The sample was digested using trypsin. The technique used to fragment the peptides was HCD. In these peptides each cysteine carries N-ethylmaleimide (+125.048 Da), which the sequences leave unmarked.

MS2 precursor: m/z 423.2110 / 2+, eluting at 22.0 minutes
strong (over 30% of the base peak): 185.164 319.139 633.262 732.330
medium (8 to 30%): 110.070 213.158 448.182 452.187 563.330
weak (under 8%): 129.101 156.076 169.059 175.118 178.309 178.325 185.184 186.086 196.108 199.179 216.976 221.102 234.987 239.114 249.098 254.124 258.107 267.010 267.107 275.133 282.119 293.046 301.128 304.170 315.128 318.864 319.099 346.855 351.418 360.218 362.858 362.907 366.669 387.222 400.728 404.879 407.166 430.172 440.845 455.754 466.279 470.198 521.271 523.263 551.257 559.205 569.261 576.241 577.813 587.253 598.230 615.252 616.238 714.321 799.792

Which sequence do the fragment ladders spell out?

The precursor appears at m/z 423.2110 with charge 2+; its neutral mass is 844.407 Da.

y series, C-terminal end first, starting from the mass of water plus a proton (19.018):
y2 319.139: +300.121 = maybe H + Y, or N + W; order not shown
y3 448.182: +129.043 = E
y4 576.241: +128.059 = Q
y5 633.262: +57.021 = G
y6 732.330: +99.068 = V
Beyond the last y ion, up to the whole peptide (MH+): 113.08 = L/I

Putting the steps together: LVGQE{300.121}. This is not a full sequence. Read L as L or I.

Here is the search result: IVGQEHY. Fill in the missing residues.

300.121 = HY (calculated 300.122)
The whole peptide comes to 844.408 Da, against 844.407 measured.

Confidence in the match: 99%
Labelled peaks:
ion	m/z
y2	319.139
y3	448.182
y4	576.241
y5	633.262
y6	732.330
y6^2	366.669
b2	213.158
y2-H2O	301.128
y3-H2O	430.172
y5-H2O	615.252
y5-NH3	616.238
y6-H2O	714.321
a2	185.164
int. GQ	186.086
int. EH-CO	239.114
int. EH-H2O	249.098
int. QE	258.107
int. EH	267.107
int. GQE	315.128
int. GQEH	452.187
imm. H	110.070